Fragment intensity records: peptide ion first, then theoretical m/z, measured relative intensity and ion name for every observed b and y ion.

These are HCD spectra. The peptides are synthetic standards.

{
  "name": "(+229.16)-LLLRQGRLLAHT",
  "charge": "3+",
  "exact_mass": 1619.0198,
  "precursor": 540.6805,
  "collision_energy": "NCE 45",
  "mz": [456.338,343.254,257.124,569.422,363.265,533.856,590.398,682.459,646.940,120.066,455.805,895.511,910.604,328.162],
  "intensity": [999,907,492,461,292,261,246,246,230,215,138,123,108,92],
  "ann": ["b(2)","b(1)","y(2)","b(3)","b(4)(2+)","b(7)(2+)","b(8)(2+)","b(10)(2+)","b(9)(2+)","y(1)","b(6)(2+)","y(8)","b(6)","y(3)"]
}

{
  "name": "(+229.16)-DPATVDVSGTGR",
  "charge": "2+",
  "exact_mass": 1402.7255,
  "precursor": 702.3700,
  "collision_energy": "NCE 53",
  "mz": [345.197,175.119,576.310,513.287,232.140,442.250,614.335,828.430,390.210,477.242,333.188,691.337,1059.543,713.403],
  "intensity": [999,500,240,200,150,120,120,100,70,70,50,30,30,20],
  "ann": ["b(1)","y(1)","y(6)","b(3)","y(2)","b(2)","b(4)","b(6)","y(4)","y(5)","y(3)","y(7)","y(11)","b(5)"]
}

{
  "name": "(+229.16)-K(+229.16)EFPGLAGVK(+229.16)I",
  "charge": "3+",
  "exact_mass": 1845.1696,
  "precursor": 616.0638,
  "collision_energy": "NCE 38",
  "mz": [358.739,432.273,509.310,716.487,565.852,645.450,489.360,601.371,629.882,983.645,630.382,679.416,863.539,480.800,588.428,886.592,1130.697,492.326,294.218,829.571,1017.613,587.428,1258.756,1259.756,1201.734,1357.824,132.102,294.718],
  "intensity": [999,889,799,679,649,629,460,450,410,410,250,230,200,160,150,150,120,100,90,80,70,50,40,40,30,30,20,20],
  "ann": ["b(2)(2+)","b(3)(2+)","b(5)(2+)","y(5)","b(6)(2+)","y(4)","y(2)","b(7)(2+)","b(8)(2+)","y(8)","y(10)(2+)","b(9)(2+)","b(3)","b(4)(2+)","y(3)","y(7)","b(6)","y(8)(2+)","b(1)(2+)","y(6)","b(5)","b(1)","b(8)","y(10)","b(7)","b(9)","y(1)","y(3)(2+)"]
}

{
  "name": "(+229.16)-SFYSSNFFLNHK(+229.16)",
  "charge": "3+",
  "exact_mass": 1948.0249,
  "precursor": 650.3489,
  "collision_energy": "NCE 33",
  "mz": [627.378,915.441,376.276,513.335,1062.509,257.171,740.462,314.192,1209.578,801.398,714.366,370.734,887.530,444.269,464.271,1322.662,517.803,317.202,1436.705,787.385,574.824,618.340,743.388,816.922],
  "intensity": [999,999,959,769,599,539,519,380,310,260,220,210,200,190,140,110,70,60,60,40,20,20,20,20],
  "ann": ["y(3)","b(6)","y(1)","y(2)","b(7)","y(2)(2+)","y(4)","y(3)(2+)","b(8)","b(5)","b(4)","y(4)(2+)","y(5)","y(5)(2+)","b(2)","b(9)","y(6)(2+)","b(1)","b(10)","b(11)(2+)","y(7)(2+)","y(8)(2+)","y(10)(2+)","y(11)(2+)"]
}

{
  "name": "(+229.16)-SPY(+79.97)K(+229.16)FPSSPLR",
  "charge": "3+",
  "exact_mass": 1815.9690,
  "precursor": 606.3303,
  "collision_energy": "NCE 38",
  "mz": [317.202,175.119,750.894,656.373,581.309,821.936,385.256,472.288,507.775,673.352,803.441,716.868,559.320,288.203,580.853,328.690,629.836],
  "intensity": [999,849,659,450,400,270,220,140,140,110,100,90,80,50,40,30,30],
  "ann": ["b(1)","y(1)","y(10)(2+)","y(6)","b(5)(2+)","b(10)(2+)","y(3)","y(4)","b(4)(2+)","b(7)(2+)","y(7)","b(8)(2+)","y(5)","y(2)","y(8)(2+)","y(6)(2+)","b(6)(2+)"]
}

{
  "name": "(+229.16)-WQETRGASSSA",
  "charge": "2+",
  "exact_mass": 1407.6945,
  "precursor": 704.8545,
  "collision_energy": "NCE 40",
  "mz": [673.351,736.358,544.308,416.250,993.460,774.398,177.087,465.753,865.401,660.331,635.311,494.264,616.815,264.119,529.783,573.299,351.151,987.521],
  "intensity": [999,460,340,330,330,230,220,160,130,110,80,70,50,40,40,40,30,20],
  "ann": ["b(3)","y(8)","b(2)","b(1)","y(10)","b(4)","y(2)","b(5)(2+)","y(9)","b(10)(2+)","y(7)","b(6)(2+)","b(9)(2+)","y(3)","b(7)(2+)","b(8)(2+)","y(4)","b(6)"]
}

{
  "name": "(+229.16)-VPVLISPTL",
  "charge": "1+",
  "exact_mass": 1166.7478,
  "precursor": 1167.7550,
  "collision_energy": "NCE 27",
  "mz": [751.528,838.560,638.444,329.239,839.524,525.360,417.234,330.202,1036.660,426.291,530.318,643.403],
  "intensity": [999,889,559,549,450,240,110,90,60,20,20,20],
  "ann": ["b(5)","b(6)","b(4)","b(1)","y(8)","b(3)","y(4)","y(3)","b(8)","b(2)","y(5)","y(6)"]
}

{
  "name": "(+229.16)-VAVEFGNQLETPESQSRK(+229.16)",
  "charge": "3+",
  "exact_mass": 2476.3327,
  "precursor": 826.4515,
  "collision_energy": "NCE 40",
  "mz": [628.387,400.276,329.239,499.344,1060.595,832.477,946.520,376.276,775.455,1161.642,530.801,417.753,834.500,1074.578,1290.685,581.325,963.542,747.467,1403.769,619.409,925.484,645.846,702.388,851.950,1187.662,1316.705,1702.892,990.005,310.208,374.237,482.275,532.377,766.418,823.439,1039.539,1514.805,1531.828,266.692,1417.752,1645.871,1849.961],
  "intensity": [999,779,589,559,480,330,320,300,280,220,210,200,180,170,170,160,120,100,90,50,50,40,40,40,40,40,40,30,20,20,20,20,20,20,20,20,20,10,10,10,10],
  "ann": ["b(4)","b(2)","b(1)","b(3)","y(7)","b(6)","b(7)","y(1)","b(5)","y(8)","y(7)(2+)","y(5)(2+)","y(5)","b(8)","y(9)","y(8)(2+)","y(6)","y(4)","y(10)","y(3)","y(14)(2+)","y(9)(2+)","y(10)(2+)","y(13)(2+)","b(9)","b(10)","y(13)","y(15)(2+)","y(3)(2+)","y(4)(2+)","y(6)(2+)","y(2)","y(11)(2+)","y(12)(2+)","y(16)(2+)","b(12)","y(11)","y(2)(2+)","b(11)","y(12)","y(14)"]
}

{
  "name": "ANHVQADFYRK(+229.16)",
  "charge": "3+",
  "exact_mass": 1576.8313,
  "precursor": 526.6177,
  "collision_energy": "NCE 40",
  "mz": [578.819,628.353,421.758,376.276,323.146,266.692,514.790,479.271,696.883,186.087,532.377,1028.573,1156.631,842.509,957.536],
  "intensity": [999,629,619,350,300,200,170,60,60,40,40,40,40,30,20],
  "ann": ["y(7)(2+)","y(8)(2+)","y(4)(2+)","y(1)","b(3)","y(2)(2+)","y(6)(2+)","y(5)(2+)","y(9)(2+)","b(2)","y(2)","y(6)","y(7)","y(4)","y(5)"]
}

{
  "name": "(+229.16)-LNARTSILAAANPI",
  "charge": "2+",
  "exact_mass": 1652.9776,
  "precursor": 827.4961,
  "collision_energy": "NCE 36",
  "mz": [229.155,713.422,620.882,656.401,585.364,1425.838,549.845,1311.795,343.198,343.254,1240.757,493.303,761.949,1169.720,985.599,1098.683,485.272,457.297,528.334,684.435],
  "intensity": [999,799,629,519,350,170,150,80,70,70,50,40,40,40,30,30,20,10,10,10],
  "ann": ["y(2)","b(12)(2+)","b(10)(2+)","b(11)(2+)","b(9)(2+)","b(12)","b(8)(2+)","b(11)","y(3)","b(1)","b(10)","b(7)(2+)","b(13)(2+)","b(9)","b(7)","b(8)","y(5)","b(2)","b(3)","b(4)"]
}

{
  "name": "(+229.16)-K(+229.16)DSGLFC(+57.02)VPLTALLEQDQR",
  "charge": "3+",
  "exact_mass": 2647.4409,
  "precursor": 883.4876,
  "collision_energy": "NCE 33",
  "mz": [633.849,683.384,1283.695,303.178,553.834,1073.559,480.300,788.390,351.731,1365.760,901.474,972.511,675.306,642.351,1266.692,1186.643,546.263,175.119,731.910,838.976,874.495,931.036,959.593,1106.661,1382.764,691.886,702.455,1173.643,1542.794,294.218,423.758,587.428,987.579],
  "intensity": [999,839,669,270,210,170,140,140,130,130,120,120,110,90,80,70,60,50,50,50,50,50,40,40,30,20,20,20,20,10,10,10,10],
  "ann": ["b(7)(2+)","b(8)(2+)","y(11)","y(2)","b(6)(2+)","y(9)","b(5)(2+)","y(6)","b(2)(2+)","b(8)","y(7)","y(8)","y(5)","y(11)(2+)","b(7)","y(10)","y(4)","y(1)","b(9)(2+)","b(11)(2+)","b(12)(2+)","b(13)(2+)","b(5)","b(6)","y(12)","y(12)(2+)","b(2)","b(17)(2+)","y(13)","b(1)(2+)","b(4)(2+)","b(1)","b(14)(2+)"]
}

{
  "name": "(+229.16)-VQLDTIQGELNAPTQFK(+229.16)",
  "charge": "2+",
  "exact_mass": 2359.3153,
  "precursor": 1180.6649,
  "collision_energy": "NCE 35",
  "mz": [849.503,685.408,457.297,786.456,329.239,376.276,523.344,899.540,920.540,1027.599,1213.663,1034.583,570.381,651.403,1333.731,1440.790,1147.667,1511.827,1084.620,1326.747,1461.790,1675.922,752.450,1276.710,1574.874,1790.949,1904.033],
  "intensity": [999,839,509,460,410,400,330,330,320,290,260,200,190,190,190,190,150,150,110,110,100,60,50,40,40,30,20],
  "ann": ["y(5)","b(4)","b(2)","b(5)","b(1)","y(1)","y(2)","b(6)","y(6)","b(7)","b(9)","y(7)","b(3)","y(3)","y(10)","b(11)","y(8)","b(12)","b(8)","b(10)","y(11)","y(13)","y(4)","y(9)","y(12)","y(14)","y(15)"]
}

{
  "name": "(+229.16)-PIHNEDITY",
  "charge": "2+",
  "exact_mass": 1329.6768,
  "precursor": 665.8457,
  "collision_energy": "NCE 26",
  "mz": [468.243,524.785,575.309,935.478,1048.562,283.129,410.729,577.366,346.208,820.451,182.081,440.307,691.409,891.384,1149.610],
  "intensity": [999,380,240,170,150,100,100,70,40,40,30,30,30,10,10],
  "ann": ["b(6)(2+)","b(7)(2+)","b(8)(2+)","b(6)","b(7)","y(2)","b(5)(2+)","b(3)","b(4)(2+)","b(5)","y(1)","b(2)","b(4)","y(7)","b(8)"]
}

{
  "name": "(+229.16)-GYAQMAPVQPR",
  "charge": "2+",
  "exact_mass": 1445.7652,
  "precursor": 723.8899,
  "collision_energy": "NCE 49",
  "mz": [649.351,521.292,450.255,175.119,287.192,272.172,780.391,851.428,596.352,400.230,667.389,499.299,798.429,997.525],
  "intensity": [999,420,410,400,390,290,290,140,120,50,50,30,20,20],
  "ann": ["b(4)","b(3)","b(2)","y(1)","b(1)","y(2)","b(5)","b(6)","y(5)","y(3)","y(6)","y(4)","y(7)","y(9)"]
}